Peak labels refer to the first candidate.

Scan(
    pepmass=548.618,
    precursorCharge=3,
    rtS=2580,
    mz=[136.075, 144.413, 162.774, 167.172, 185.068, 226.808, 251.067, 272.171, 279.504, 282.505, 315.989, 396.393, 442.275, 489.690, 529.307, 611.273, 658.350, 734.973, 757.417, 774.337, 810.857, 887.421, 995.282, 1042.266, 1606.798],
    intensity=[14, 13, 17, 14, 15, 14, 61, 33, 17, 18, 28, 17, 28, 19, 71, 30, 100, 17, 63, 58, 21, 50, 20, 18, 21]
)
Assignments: none
Putative peptide: not identified

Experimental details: The proteins were cleaved with trypsin. Fragmentation: HCD; instrument: Orbitrap Fusion Lumos.